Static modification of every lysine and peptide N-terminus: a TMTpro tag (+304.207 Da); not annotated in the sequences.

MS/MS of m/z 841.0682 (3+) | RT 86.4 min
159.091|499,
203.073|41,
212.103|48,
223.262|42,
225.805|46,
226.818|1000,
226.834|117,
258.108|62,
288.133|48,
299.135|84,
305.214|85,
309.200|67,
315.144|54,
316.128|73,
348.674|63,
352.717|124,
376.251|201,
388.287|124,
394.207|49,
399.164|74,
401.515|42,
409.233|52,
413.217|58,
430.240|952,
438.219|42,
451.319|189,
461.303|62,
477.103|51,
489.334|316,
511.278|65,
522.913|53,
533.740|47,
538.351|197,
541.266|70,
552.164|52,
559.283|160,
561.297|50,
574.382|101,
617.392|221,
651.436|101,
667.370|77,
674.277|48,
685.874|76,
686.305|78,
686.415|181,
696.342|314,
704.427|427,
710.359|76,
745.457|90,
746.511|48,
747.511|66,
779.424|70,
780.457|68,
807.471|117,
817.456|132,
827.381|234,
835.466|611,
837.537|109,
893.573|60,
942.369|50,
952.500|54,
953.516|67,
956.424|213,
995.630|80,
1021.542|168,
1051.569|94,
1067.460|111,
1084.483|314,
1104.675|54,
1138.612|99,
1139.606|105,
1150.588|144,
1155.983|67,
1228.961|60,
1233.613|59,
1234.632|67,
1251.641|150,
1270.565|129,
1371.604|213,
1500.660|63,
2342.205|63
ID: ALQSMWETWQEMHEPGTR
Confidence: 99%
Also possible: none in contention
Chemical formula: C104[13C]7H166N28[15N]2O33S2
Calculated monoisotopic mass: 2520.1851 Da
Error: -0.9 ppm
Bond coverage: 14 of 17
Precursor neutral mass: 2520.183 Da
Annotated peaks: imm W at 159.091 | int QE at 258.108 | int TW at 288.133 | whole tag at 305.214 | int WQ at 315.144 | int WE at 316.128 | y6++ at 348.674 | b1 at 376.251 | y4-NH3 at 413.217 | y4 at 430.240 | b2 at 489.334 | y9-H2O++ at 533.740 | y5-H2O at 541.266 | y5 at 559.283 | b3 at 617.392 | y11++ at 686.305 | b4-H2O at 686.415 | y6 at 696.342 | b4 at 704.427 | a5 at 807.471 | b5-H2O at 817.456 | y7 at 827.381 | b5 at 835.466 | y8 at 956.424 | b6 at 1021.542 | y9-NH3 at 1067.460 | y9 at 1084.483 | b7 at 1150.588 | b8-H2O at 1233.613 | b8 at 1251.641 | y10 at 1270.565 | y11 at 1371.604 | y12 at 1500.660

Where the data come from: Proteins were subjected to digestion with trypsin. Source instrument: Orbitrap Fusion Lumos.